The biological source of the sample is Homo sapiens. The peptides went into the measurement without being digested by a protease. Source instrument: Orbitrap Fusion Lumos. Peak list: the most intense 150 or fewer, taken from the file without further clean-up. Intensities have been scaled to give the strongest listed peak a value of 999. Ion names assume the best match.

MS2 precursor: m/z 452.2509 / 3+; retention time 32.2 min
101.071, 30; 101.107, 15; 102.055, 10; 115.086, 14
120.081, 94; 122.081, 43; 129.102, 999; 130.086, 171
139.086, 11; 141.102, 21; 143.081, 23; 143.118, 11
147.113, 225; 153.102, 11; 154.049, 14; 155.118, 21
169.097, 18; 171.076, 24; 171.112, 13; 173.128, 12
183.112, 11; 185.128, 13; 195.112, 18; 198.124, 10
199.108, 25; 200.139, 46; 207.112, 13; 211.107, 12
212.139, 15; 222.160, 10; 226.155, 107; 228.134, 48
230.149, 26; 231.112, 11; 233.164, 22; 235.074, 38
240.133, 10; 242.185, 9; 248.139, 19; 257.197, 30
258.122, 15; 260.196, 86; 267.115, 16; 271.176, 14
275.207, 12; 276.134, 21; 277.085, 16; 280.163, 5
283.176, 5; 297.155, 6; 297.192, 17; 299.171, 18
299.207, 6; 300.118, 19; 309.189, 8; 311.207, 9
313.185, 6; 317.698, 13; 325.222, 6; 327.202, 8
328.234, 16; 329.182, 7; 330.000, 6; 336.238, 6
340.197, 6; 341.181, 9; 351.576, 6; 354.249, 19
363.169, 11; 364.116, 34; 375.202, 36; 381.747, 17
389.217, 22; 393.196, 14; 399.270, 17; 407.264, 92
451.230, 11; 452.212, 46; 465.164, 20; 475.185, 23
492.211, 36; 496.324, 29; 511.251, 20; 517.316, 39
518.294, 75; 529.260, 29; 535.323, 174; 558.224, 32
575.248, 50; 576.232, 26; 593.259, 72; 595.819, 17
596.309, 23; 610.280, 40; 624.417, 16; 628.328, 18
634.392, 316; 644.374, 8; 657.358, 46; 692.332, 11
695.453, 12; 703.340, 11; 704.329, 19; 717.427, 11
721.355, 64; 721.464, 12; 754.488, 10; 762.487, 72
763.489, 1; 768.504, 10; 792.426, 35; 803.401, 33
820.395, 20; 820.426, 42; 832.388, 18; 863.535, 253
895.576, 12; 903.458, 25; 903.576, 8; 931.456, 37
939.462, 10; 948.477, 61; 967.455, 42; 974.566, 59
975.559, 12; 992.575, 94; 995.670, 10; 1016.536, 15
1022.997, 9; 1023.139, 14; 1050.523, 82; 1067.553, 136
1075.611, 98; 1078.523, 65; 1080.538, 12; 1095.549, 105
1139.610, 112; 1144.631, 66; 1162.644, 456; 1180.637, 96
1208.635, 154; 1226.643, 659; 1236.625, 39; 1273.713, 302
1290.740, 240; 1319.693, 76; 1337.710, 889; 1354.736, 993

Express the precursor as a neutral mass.
Evaluating 3 × (m/z − 1.00728) gives 1353.731 Da.

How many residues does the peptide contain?
Peptide length = 11 residues.

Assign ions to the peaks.
101.071: imm. Q
101.107: a1
102.055: imm. E
120.081: imm. F
129.102: y1-H2O
130.086: y1-NH3
147.113: y1
198.124: b2-H2O
199.108: b2-NH3
242.185: y2-H2O
260.196: y2
299.171: b3-CH4SO
309.189: y5-NH3^2
317.698: y5^2
363.169: b3
364.116: int(SM[+15.9949]E)
375.202: int(VQF)
381.747: y6^2
389.217: int(QFL)
407.264: y3
465.164: int(SM[+15.9949]ET)
475.185: b4-NH3
492.211: b4
517.316: y4-H2O
518.294: y4-NH3
529.260: b5-CH4SO
535.323: y4
575.248: b5-H2O
576.232: b5-NH3
593.259: b5
595.819: b10-H2O^2
596.309: b10-NH3^2
634.392: y5
657.358: b6-CH4SO
703.340: b6-H2O
704.329: b6-NH3
721.355: b6
762.487: y6
763.489: y6 13C
792.426: a7
803.401: b7-NH3
820.426: b7
863.535: y7
931.456: b8-NH3
948.477: b8
974.566: y8-H2O
992.575: y8
1067.553: a9
1075.611: y9-CH4SO
1078.523: b9-NH3
1095.549: b9
1139.610: y9
1144.631: b10-CH4SO
1162.644: y10-CH4SO
1180.637: a10
1208.635: b10
1226.643: y10
1354.736: parent

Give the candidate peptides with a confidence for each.
KSM[+15.9949]ETKVQFLK
Confidence in the match: near certain, 99%
Not ruled out: -

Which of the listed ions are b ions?
b3, b4, b5, b6, b7, b8, b9 and b10.